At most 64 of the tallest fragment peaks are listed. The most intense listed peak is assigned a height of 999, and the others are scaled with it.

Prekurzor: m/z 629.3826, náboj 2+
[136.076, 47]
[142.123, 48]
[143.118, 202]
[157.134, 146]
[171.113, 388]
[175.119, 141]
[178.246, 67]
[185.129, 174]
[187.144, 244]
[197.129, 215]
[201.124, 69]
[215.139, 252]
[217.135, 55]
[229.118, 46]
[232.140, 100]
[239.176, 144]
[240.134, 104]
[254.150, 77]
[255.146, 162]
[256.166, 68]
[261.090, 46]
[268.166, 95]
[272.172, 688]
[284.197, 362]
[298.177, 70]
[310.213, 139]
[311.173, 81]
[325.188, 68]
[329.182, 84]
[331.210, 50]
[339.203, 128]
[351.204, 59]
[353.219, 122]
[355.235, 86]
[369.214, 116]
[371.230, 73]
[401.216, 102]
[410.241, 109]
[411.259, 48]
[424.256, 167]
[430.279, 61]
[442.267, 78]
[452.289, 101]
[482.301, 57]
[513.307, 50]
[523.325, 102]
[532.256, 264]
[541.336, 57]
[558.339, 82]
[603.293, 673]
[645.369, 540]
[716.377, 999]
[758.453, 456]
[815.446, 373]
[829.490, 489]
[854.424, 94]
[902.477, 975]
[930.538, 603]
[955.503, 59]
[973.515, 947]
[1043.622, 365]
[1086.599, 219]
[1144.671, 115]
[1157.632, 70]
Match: ITLTAISQVVGR
Conf.: about even, 50%
Alternative assignments: ITITAISQVVGR - about even, 50%
These differ only by I and L, which have the same mass.
Neutral mass: 1256.751 Da
Assigned peaks for the first candidate:
- y1, 175.119
- a2, 187.144
- b2-H2O, 197.129
- b2, 215.139
- y2, 232.140
- internal-VVG, 256.166
- b3-H2O, 310.213
- internal-ISQ-H2O, 311.173
- internal-ISQ, 329.182
- y3, 331.210
- b4-H2O, 411.259
- y4, 430.279
- b5-H2O, 482.301
- y10-H2O++, 513.307
- y5, 558.339
- y6, 645.369
- y7, 758.453
- y8, 829.490
- y9, 930.538
- y10, 1043.622
- y11, 1144.671
Probably co-isolated: VAIASVLAMEPR, 2+, precursor 628.86. Ions: b2 171.113, y2 272.172, b3 284.197, b4 355.235, y3 401.216, b5 442.267, y4 532.256, b6 541.336, y5 603.293, y6 716.377, y7 815.446, y8 902.477, y9 973.515, y10 1086.599, y11 1157.632

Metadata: Species: Moorella thermoacetica ATCC 39073. Sample conditions: strain: ATCC 39073. Cleavage enzyme: trypsin. Fragment spectra were generated by HCD and measured on Orbitrap Fusion Lumos.